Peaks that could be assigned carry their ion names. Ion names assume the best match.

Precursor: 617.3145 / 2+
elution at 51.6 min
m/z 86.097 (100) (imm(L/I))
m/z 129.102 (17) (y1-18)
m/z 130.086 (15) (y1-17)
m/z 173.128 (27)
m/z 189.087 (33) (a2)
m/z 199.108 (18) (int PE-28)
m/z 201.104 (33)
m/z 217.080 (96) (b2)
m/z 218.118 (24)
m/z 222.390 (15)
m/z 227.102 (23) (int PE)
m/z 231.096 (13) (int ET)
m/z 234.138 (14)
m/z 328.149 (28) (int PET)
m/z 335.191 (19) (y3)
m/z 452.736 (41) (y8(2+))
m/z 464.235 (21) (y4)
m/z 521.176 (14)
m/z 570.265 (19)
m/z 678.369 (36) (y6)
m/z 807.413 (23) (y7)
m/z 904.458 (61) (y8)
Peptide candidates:
1. TDLPETIETSK (99%)
Chemical formula: C52H88N12O22 | Monoisotopic mass: 1232.6136 Da | Precursor mass error: +0.7 ppm | Share of listed intensity explained: 79% | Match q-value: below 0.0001 | Measured neutral mass: 1232.614 Da | Residues the ladder does not order: T1-D2, T6-I7, T9-K11

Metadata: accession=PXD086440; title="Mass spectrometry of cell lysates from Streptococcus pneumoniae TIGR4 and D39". Species listed for the study: Streptococcus pneumoniae TIGR4 and Streptococcus pneumoniae D39. The sample: strain: D39; genotype: wild type; material: cell lysate; extract: size-exclusion fractions 4-5, >10 kDa, SDS-PAGE band. The peptides result from digestion with trypsin. Recorded on Q Exactive HF.